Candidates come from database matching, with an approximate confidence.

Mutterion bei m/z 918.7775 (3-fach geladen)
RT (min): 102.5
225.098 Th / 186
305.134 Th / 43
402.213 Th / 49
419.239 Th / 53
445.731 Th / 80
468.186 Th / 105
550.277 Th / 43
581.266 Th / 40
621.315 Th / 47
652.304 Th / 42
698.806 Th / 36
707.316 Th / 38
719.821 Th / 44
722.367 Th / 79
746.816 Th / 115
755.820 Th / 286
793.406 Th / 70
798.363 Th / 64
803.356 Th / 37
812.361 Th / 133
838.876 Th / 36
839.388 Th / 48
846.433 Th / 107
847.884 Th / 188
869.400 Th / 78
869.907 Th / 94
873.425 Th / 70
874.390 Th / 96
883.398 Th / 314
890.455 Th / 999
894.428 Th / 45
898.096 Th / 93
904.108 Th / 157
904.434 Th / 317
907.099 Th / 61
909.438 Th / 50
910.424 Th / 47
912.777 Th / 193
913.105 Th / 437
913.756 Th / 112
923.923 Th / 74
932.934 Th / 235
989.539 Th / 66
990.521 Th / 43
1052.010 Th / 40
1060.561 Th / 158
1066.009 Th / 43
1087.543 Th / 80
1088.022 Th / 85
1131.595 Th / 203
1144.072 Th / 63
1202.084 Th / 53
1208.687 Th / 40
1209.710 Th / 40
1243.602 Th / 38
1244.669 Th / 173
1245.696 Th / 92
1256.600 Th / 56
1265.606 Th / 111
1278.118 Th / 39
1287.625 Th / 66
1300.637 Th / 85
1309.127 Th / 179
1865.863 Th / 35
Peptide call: HSQDLAFLSMLNDIAAVPATAMPFR with a potassium ion in place of a proton (+37.956 Da) (unlocalised), high, 90%
Source protein: Fatty acid synthase (FASN, P49327)
Residues: 444-468
Measured neutral mass: 2753.311 Da
Labelled peaks:
b2 225.098
y3-NH3 402.213
y3 419.239
y8++ 445.731
b4 468.186
y4 550.277
b5 581.266
y5 621.315
b6 652.304
y6 722.367
b13-H2O++ 746.816
b13++ 755.820
y7 793.406
b14-H2O++ 803.356
b14++ 812.361
b15-H2O++ 838.876
b15++ 847.884
y16-H2O++ 869.400
y16-NH3++ 869.907
y8-NH3 873.425
b16-H2O++ 874.390
b16++ 883.398
y8 890.455
precursor-H2O+++ 912.777
precursor-NH3+++ 913.105
b17-H2O++ 923.923
b17++ 932.934
y19++ 1052.010
y10 1060.561
y20++ 1087.543
y11 1131.595
y21++ 1144.072
b11 1243.602
y12 1244.669
y23-H2O++ 1256.600
y23++ 1265.606
y24-NH3++ 1300.637
y24++ 1309.127

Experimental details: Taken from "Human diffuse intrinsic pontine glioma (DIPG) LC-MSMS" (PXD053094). The biological source of the sample is Homo sapiens. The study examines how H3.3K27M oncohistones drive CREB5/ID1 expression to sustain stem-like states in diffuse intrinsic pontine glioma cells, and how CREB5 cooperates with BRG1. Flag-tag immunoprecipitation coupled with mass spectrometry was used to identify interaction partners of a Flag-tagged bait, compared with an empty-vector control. Sample details: material: anti-Flag immunoprecipitate from whole-cell lysate; extract: Flag affinity pull-down, SDS-PAGE gel bands. enzyme=trypsin. Spectra were acquired by HCD fragmentation; the instrument was Q Exactive HF.